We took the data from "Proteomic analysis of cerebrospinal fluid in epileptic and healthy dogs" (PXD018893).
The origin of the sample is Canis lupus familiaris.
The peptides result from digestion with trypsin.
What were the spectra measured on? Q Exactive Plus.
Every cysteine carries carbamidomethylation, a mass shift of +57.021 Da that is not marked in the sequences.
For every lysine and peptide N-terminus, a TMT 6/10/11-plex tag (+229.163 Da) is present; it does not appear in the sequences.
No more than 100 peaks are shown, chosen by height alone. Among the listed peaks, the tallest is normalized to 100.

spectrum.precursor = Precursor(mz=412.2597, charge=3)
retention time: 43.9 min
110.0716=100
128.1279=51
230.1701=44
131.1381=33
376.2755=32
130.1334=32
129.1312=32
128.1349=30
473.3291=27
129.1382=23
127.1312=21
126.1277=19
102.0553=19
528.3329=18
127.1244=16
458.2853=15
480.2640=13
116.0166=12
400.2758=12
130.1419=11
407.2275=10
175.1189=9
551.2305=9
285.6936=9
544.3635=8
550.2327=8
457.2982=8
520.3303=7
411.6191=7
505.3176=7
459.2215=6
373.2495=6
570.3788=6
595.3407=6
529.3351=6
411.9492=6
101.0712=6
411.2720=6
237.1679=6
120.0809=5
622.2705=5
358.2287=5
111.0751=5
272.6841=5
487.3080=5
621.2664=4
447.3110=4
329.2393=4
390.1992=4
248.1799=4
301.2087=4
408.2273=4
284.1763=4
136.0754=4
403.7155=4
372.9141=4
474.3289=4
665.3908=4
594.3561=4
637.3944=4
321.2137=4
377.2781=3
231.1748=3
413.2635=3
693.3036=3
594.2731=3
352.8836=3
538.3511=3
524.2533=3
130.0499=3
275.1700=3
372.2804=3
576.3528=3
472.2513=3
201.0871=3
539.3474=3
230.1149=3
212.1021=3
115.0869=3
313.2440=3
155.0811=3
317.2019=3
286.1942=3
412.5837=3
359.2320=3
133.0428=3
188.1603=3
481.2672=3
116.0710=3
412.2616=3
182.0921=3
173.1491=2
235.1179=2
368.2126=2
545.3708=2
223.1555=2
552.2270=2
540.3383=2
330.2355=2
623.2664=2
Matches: {"AVQHPPK": "fairly confident, 95%"}
PTMs: only the fixed ones; Formula: C51[13C]8H97N13[15N]2O13; Intensity explained: 63%; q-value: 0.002; Protein: Beta-2-microglobulin (B2M, A0A8C0TD81); Taxon: Canis lupus; Measured neutral mass: 1233.757 Da; Stretches of unproven order: none
Interpreted peaks: 101.0712 Q immonium, 110.0716 H immonium, 111.0751 H immonium M+1, 126.1277 reporter, 127.1244 reporter, 127.1312 reporter, 128.1279 reporter, 128.1349 reporter, 129.1312 reporter, 129.1382 reporter, 130.1334 reporter, 130.1419 reporter, 131.1381 reporter, 230.1701 tag ion, 231.1748 tag ion M+1, 237.1679 y2++, 285.6936 y3++, 286.1942 y3++ M+1, 301.2087 b1, 372.2804 a2, 376.2755 y1, 377.2781 y1 M+1, 400.2758 b2, 412.2616 prec+++, 473.3291 y2, 474.3289 y2 M+1, 528.3329 b3, 529.3351 b3 M+1, 570.3788 y3, 637.3944 a4, 665.3908 b4